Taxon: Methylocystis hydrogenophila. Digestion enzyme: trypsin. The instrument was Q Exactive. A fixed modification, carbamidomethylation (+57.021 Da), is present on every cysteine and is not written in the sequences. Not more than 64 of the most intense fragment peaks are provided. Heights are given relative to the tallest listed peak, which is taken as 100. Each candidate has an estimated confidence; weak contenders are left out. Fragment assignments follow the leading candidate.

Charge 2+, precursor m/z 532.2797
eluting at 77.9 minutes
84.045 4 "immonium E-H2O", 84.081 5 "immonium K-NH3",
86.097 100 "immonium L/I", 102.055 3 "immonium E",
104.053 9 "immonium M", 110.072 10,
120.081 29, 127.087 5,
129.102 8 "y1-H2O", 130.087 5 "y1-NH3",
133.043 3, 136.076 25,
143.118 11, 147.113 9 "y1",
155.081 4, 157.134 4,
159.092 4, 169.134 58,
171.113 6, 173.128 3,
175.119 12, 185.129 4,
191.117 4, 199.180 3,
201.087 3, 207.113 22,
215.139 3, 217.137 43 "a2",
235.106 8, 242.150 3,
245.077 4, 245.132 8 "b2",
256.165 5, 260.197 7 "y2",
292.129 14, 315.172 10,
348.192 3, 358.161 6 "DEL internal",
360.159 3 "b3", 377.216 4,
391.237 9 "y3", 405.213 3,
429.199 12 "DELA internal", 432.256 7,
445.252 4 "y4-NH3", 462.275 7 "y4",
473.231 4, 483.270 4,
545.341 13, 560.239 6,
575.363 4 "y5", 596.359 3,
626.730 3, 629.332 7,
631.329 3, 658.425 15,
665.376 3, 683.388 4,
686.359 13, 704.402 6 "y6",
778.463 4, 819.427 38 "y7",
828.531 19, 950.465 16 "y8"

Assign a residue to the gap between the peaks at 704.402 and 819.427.
Taking the difference yields 115.025, in agreement with aspartate (D), residue mass 115.027.

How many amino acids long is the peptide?
Peptide length = 9 residues.

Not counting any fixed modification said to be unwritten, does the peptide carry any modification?
No.

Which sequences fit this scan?
* LMDELAMLK, probability 0.99
Likely also present: AYGLLLASVR, 2+, precursor 531.82. Ions: y1 175.119, b2 235.106, b3 292.129, b4 405.213, y4 432.256, y5 545.341, y6 658.425, y8 828.531